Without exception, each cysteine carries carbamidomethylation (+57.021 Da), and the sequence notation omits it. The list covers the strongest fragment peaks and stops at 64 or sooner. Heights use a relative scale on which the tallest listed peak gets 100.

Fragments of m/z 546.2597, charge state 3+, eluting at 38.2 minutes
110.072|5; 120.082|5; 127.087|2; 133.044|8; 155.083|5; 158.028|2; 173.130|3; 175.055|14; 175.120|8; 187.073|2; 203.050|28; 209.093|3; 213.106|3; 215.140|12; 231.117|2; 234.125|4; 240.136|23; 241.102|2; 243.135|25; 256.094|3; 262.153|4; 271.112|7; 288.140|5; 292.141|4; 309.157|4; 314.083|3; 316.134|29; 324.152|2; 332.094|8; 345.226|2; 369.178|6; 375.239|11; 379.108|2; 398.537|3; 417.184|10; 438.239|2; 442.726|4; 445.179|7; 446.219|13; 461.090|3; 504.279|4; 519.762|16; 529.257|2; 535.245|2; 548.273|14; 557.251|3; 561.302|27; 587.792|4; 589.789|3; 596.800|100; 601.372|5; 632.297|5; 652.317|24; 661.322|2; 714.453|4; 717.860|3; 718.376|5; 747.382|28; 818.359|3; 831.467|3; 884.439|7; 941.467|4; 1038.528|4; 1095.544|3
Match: (ac)-CIEPGPGHWGELSR
Confidence: 0.99
PTMs: acetylation on the N-terminus
Molecular formula: C71H105N21O22S
Precursor error: +6.6 ppm
Cleavages seen: 13 of 13
Protein: Coiled-coil domain-containing protein 97 (CCDC97, Q96F63)
Identified fragments:
  110.072 immonium H
  127.087 internal-PG-CO
  133.044 immonium C(cam)
  155.083 internal-PG
  175.055 a1
  175.120 y1
  187.073 internal-GE
  203.050 b1
  215.140 internal-IE-CO
  243.135 internal-IE
  262.153 y2
  288.140 a2
  292.141 internal-PGH
  309.157 internal-PGPG
  316.134 b2
  375.239 y3
  417.184 a3
  442.726 y7++
  445.179 b3
  446.219 internal-PGPGH
  504.279 y4
  519.762 y9++
  535.245 internal-PGHWG
  548.273 y10++
  561.302 y5
  587.792 y11-H2O++
  596.800 y11++
  632.297 internal-PGPGHW
  652.317 y12-H2O++
  661.322 y12++
  717.860 y13++
  747.382 y6
  884.439 y7
  941.467 y8
  1095.544 y10

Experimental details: The sample was prepared from Homo sapiens. Dissociation method: HCD.